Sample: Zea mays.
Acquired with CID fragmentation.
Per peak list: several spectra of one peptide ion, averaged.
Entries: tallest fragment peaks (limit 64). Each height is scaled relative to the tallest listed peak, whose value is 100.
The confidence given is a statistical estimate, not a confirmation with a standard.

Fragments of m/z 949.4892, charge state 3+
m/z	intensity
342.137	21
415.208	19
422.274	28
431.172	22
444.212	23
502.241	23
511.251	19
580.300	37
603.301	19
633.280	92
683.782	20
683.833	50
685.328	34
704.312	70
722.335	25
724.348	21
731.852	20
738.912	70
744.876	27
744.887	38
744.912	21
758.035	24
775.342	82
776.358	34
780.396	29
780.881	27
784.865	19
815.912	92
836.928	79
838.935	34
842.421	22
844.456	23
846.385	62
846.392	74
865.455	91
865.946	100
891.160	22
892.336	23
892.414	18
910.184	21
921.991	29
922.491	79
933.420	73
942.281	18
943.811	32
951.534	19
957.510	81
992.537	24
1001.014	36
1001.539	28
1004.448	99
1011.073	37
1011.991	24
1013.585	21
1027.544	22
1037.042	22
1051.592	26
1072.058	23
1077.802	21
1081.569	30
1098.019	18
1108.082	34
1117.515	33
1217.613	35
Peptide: ELPPRPAVEEVEAAAAVLASAAAEEEAR (highly likely, 90%)
Modifications: none; Calculated monoisotopic mass: 2845.4458 Da; Intensity explained: 49%; Bond coverage: 11 of 27; Residues whose order the peaks leave open: E1-V11, E12-A14, E24-R28
Fragment matches:
* 633.28 = y5
* 704.31 = y6
* 744.89 = b14^2
* 775.34 = y7
* 776.36 = y7+i
* 780.40 = b15^2
* 815.91 = b16^2
* 846.39 = y8
* 865.46 = b17^2
* 865.95 = b17^2+i
* 921.99 = b18^2
* 933.42 = y9
* 943.81 = prec-NH3^3
* 957.51 = b19^2
* 992.54 = b20-NH3^2
* 1001.01 = b20^2
* 1004.45 = y10
* 1027.54 = b21-H2O^2
* 1072.06 = b22^2
* 1117.52 = y11
* 1217.61 = b11